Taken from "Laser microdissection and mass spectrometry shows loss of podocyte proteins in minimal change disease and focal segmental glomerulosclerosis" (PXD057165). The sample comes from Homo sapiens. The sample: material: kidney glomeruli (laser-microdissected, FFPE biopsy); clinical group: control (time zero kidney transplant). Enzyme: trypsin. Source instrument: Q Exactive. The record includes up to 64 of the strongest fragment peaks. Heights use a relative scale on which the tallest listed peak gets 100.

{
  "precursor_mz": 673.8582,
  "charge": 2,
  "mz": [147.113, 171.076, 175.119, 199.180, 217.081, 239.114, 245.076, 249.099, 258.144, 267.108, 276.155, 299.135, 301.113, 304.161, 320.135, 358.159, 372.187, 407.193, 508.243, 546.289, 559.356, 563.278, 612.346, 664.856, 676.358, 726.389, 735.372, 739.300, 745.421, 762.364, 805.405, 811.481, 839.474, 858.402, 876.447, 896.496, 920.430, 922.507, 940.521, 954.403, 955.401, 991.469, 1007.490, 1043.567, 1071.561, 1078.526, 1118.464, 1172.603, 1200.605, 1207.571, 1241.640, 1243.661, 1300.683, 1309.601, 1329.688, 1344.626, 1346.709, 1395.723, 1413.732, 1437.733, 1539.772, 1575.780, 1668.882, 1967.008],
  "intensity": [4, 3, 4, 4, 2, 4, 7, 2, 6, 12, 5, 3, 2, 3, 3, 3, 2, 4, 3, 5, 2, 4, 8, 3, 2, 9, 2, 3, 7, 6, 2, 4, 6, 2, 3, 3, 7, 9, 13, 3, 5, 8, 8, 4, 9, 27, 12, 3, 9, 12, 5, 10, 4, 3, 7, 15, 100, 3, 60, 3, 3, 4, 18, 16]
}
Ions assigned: y1+ at 147.113 | y2+ at 276.155 | y3+ at 407.193 | y4+ at 508.243 | y6+ at 735.372 | b5+ at 612.346 | b6+ at 726.389 | b7+ at 839.474 | b8+ at 940.521 | b9+ at 1071.561 | b10+ at 1200.605 | y2-H2O+ at 258.144 | y10-H2O+ at 1172.603 | b8-H2O+ at 922.507 | a7+ at 811.481 | a9+ at 1043.567 | parent-H2O++ at 664.856 | parent+ at 1346.709
Proposed sequence: RQVLDNLTMEK
Estimated confidence: 99%
Chemical formula: C56H99N17O19S
Theoretical neutral mass: 1345.7024 Da
Intensity explained: 38%
Backbone bonds with an ion: 6 of 10